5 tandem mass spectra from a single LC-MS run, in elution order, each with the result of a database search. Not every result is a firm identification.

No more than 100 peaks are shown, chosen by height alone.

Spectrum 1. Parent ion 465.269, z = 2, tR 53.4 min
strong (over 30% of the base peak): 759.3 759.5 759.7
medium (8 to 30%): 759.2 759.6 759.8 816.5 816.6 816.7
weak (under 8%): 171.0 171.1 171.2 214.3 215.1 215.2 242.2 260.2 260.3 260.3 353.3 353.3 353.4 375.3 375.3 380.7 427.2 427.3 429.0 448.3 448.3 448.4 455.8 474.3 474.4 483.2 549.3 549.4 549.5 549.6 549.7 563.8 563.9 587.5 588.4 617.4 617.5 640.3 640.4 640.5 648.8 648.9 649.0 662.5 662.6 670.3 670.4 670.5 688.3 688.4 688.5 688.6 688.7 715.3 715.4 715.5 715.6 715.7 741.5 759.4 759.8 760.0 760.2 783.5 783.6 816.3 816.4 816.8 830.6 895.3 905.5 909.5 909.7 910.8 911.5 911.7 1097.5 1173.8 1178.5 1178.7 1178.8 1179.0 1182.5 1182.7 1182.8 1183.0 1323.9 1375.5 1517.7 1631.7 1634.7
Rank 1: VDQLVDLK, 65%
Identified fragments: 715.5 -> y6

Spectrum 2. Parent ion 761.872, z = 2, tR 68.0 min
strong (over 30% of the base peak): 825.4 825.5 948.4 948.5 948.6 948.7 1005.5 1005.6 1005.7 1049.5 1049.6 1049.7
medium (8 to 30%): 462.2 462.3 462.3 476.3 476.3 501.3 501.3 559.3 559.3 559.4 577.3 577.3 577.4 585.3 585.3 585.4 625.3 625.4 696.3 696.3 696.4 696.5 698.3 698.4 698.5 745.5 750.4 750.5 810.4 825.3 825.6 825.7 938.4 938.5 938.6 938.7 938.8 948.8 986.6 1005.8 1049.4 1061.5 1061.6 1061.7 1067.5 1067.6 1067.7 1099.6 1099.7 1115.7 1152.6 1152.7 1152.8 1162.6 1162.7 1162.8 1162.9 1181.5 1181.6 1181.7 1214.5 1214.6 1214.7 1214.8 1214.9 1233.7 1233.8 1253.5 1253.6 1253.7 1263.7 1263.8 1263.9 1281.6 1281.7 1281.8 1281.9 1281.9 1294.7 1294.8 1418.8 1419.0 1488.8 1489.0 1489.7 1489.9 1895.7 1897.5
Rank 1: LDINEIEAYNSNK, 90%
Chemical formula: C65H103N17O25
Calculated mass: 1521.7311 Da
Bond coverage: 8 of 12
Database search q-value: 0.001
Peptide ends: one end was not made by the enzyme
Identified fragments: 462.3 -> y4, 625.3 -> y5, 696.4 -> y6, 825.4 -> y7, 938.5 -> y8, 1067.6 -> y9, 1181.6 -> y10, 1294.7 -> y11, 585.3 -> b5, 698.4 -> b6, 1061.6 -> b9, 810.4 -> b7-NH3

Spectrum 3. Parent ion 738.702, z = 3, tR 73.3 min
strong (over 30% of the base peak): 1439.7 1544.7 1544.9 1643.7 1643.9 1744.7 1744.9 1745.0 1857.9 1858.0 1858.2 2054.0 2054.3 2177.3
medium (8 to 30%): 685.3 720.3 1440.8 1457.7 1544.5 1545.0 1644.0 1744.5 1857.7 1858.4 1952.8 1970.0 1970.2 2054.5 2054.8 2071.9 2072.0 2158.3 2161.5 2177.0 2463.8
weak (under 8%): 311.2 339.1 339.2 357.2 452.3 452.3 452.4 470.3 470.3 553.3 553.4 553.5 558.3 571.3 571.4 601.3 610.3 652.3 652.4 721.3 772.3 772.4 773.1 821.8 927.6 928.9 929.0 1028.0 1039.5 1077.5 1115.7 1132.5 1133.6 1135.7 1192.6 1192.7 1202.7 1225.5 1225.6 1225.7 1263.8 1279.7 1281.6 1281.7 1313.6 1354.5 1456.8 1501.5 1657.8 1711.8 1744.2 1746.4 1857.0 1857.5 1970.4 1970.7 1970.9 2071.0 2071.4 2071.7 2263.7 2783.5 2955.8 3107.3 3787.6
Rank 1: AATILTVSDNLNDHSN[+0.9840]DLTAK, 40%; or AATILTVSDNLN[+0.9840]DHSNDLTAK, 35%
Same sequence; the site is what is uncertain.
Identified fragments under the best match: 1115.7 -> y10, 558.3 -> y10^2, 1457.7 -> y13, 1544.7 -> y14, 773.1 -> y14^2, 1643.9 -> y15, 1744.9 -> y16, 1858.0 -> y17, 2072.0 -> y19, 357.2 -> b4, 470.3 -> b5, 571.3 -> b6, 720.3 -> y13-H2O^2, 339.2 -> b4-H2O, 452.3 -> b5-H2O, 553.3 -> b6-H2O, 652.4 -> b7-H2O

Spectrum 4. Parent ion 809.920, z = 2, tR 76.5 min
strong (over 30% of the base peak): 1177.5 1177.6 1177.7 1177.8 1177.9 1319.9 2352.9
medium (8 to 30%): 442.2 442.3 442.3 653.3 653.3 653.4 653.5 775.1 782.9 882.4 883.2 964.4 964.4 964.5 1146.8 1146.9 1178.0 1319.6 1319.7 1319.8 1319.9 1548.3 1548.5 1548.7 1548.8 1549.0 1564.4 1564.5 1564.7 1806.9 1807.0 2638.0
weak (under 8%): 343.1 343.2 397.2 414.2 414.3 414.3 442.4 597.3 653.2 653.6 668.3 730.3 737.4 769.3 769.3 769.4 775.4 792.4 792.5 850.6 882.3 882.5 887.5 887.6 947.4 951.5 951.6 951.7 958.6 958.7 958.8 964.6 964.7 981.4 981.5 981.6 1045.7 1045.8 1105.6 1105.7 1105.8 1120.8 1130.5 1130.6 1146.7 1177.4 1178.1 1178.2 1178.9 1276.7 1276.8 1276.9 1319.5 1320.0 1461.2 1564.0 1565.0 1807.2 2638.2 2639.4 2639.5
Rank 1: AGDVVPVVITAYD[+57.0215]DK, 20%; or AGDVVPVVITAYDD[+57.0215]K, 15%
Same sequence; the site is what is uncertain.
Identified fragments under the best match: 597.3 -> y4, 668.3 -> y5, 769.3 -> y6, 882.4 -> y7, 981.5 -> y8, 1177.7 -> y10, 1276.8 -> y11, 343.2 -> b4, 442.3 -> b5, 737.4 -> b8, 850.6 -> b9, 951.6 -> b10, 964.4 -> y8-NH3, 414.3 -> a5

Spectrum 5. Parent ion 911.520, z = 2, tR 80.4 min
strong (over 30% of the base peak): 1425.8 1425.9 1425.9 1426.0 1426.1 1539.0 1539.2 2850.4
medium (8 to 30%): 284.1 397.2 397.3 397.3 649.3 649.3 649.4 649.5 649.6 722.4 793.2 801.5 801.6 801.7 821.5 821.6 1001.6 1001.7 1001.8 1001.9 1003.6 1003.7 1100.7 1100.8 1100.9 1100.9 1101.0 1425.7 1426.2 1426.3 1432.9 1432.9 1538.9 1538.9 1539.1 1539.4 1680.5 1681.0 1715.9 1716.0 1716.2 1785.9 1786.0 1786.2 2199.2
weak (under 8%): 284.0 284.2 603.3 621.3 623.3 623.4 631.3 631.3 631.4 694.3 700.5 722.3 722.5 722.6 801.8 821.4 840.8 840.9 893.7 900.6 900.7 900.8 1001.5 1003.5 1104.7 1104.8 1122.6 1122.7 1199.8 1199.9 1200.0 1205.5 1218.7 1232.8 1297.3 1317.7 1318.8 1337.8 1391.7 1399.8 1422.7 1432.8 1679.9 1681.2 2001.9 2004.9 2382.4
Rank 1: [+57.0215]-PELPEVVTVTNTIKPK, 35%
Identified fragments: 700.5 -> y6, 801.6 -> y7, 900.7 -> y8, 1001.8 -> y9, 1100.9 -> y10, 1199.9 -> y11, 1426.0 -> y13, 1539.0 -> y14, 284.1 -> b2, 397.3 -> b3, 623.3 -> b5, 722.4 -> b6, 821.5 -> b7, 1122.7 -> b10, 1337.8 -> b12, 1003.7 -> b9-H2O, 1104.7 -> b10-H2O, 1218.7 -> b11-H2O, 1432.9 -> b13-H2O, 694.3 -> a6

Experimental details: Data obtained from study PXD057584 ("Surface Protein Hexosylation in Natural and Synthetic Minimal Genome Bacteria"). The study's record names Mycoplasmoides genitalium G37 and Mycoplasma mycoides subsp. capri str. GM12. Sample details: strain: JCVI-Syn3A; material: membrane-enriched cell fraction; genotype: synthetic minimal genome; medium: SP4 medium with 3 mg/mL maltose; time: stationary phase; extract: trypsin/Lys-C digest, C18 cleanup. Digested with trypsin. Mass spectrometer: LTQ Orbitrap Velos Pro. Fragment tolerance: 0.5 m/z.